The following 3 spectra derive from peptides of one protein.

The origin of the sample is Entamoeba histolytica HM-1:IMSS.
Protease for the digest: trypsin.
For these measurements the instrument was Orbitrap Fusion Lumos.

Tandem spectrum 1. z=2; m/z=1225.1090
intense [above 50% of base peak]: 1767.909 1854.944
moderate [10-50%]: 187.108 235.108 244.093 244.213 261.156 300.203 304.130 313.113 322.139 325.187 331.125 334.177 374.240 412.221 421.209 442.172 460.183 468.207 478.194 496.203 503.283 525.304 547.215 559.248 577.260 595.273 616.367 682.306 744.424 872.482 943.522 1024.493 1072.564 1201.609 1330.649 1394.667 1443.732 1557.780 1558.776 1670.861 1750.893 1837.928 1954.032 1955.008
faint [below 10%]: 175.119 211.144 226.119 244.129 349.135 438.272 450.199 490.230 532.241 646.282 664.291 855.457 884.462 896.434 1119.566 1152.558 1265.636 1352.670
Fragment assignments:
m/z 1767.909: y15
m/z 1854.944: y16
m/z 1330.649: y11
m/z 261.156: y2
m/z 503.283: y4
m/z 478.194: b5-18
m/z 1558.776: y13 13C
m/z 1201.609: y10
m/z 943.522: y8
m/z 331.125: b4-18
m/z 374.240: y3
m/z 1443.732: y12
m/z 1557.780: y13
m/z 496.203: b5
m/z 616.367: y5
m/z 304.130: int. SSF-18
m/z 744.424: y6
m/z 1072.564: y9
m/z 244.093: b3-18
m/z 872.482: y7
m/z 325.187: int. PLN
m/z 468.207: a5
m/z 595.273: b6
m/z 577.260: b6-18
m/z 334.177: int. SFV
m/z 235.108: int. SF
m/z 322.139: int. SSF
m/z 421.209: int. SSFV
m/z 187.108: int. VS
m/z 1670.861: y14
m/z 1837.928: y16-17
m/z 682.306: b7
m/z 412.221: int. SPLN
m/z 1750.893: y15-17
m/z 664.291: b7-18
m/z 855.457: y7-17
m/z 884.462: y15^2
m/z 244.129: y2-17
m/z 438.272: int. PLNI
m/z 1119.566: b11
m/z 349.135: b4
m/z 211.144: int. PL
Candidates:
* SSSSFVSPLNIEEEAQQLEINK [99%]

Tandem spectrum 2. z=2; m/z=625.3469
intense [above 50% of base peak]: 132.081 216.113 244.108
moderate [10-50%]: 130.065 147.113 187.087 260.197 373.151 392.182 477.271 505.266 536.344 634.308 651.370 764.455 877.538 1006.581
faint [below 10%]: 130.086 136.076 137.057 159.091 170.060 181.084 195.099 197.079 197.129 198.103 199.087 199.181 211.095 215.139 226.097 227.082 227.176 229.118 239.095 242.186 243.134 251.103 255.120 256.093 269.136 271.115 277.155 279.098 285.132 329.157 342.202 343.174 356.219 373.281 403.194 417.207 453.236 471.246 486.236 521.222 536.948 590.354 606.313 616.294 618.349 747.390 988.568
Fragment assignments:
m/z 244.108: b2
m/z 216.113: a2
m/z 1006.581: y8
m/z 877.538: y7
m/z 392.182: int. IDY
m/z 764.455: y6
m/z 260.197: y2
m/z 651.370: y5
m/z 505.266: int. LIDY
m/z 373.151: b3
m/z 536.344: y4
m/z 147.113: y1
m/z 136.076: imm(Y)
m/z 373.281: y3
m/z 342.202: int. LID
m/z 279.098: int. DY
m/z 159.091: imm(W)
m/z 130.086: y1-17
m/z 988.568: y8-18
m/z 471.246: int. ELID
m/z 243.134: int. EL
m/z 199.181: int. LI-28
m/z 229.118: int. ID
m/z 215.139: int. EL-28
m/z 277.155: int. YI
m/z 486.236: b4
m/z 251.103: int. DY-28
m/z 242.186: y2-18
m/z 226.097: b2-18
m/z 227.176: int. LI
m/z 356.219: int. ELI
Candidates:
* GWELIDYILK [99%]

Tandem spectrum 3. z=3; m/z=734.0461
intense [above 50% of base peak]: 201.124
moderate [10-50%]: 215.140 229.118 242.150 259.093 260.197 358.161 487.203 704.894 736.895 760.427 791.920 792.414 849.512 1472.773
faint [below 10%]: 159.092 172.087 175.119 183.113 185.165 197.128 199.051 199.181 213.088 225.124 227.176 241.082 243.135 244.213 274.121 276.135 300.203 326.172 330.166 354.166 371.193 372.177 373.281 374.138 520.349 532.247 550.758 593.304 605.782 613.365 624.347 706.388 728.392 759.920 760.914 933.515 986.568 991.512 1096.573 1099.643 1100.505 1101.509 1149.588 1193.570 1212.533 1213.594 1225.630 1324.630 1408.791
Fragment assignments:
m/z 201.124: a2
m/z 736.895: y12^2
m/z 229.118: b2
m/z 259.093: int. EE
m/z 792.414: y13-17^2
m/z 704.894: y12-64^2
m/z 260.197: y2
m/z 487.203: b4
m/z 358.161: b3
m/z 791.920: y13-18^2
m/z 215.140: int. LE-28
m/z 242.150: int. IQ
m/z 1472.773: y12
m/z 849.512: y7
m/z 1408.791: y12-64
m/z 986.568: y8
m/z 241.082: int. EE-18
m/z 225.124: int. LE-18
m/z 354.166: int. LEE-18
m/z 372.177: int. LEE
m/z 243.135: int. LE
m/z 199.181: int. IL-28
m/z 374.138: int. PEM(+15.99)
m/z 520.349: y4
m/z 373.281: y3
m/z 371.193: int. EIQ
m/z 227.176: int. IL
m/z 330.166: a3
m/z 1099.643: y9
Candidates:
* DLEEIQPEM(+15.99)LHSLEFILK [99%]

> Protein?
HECT-type E3 ubiquitin transferase (EHI_011530, C4M9I9).

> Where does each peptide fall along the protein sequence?
SSSSFVSPLNIEEEAQQLEINK (32-53), GWELIDYILK (107-116), DLEEIQPEMLHSLEFILK (438-455).

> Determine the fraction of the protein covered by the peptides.
Coverage: 50 of 661 residues, 8%.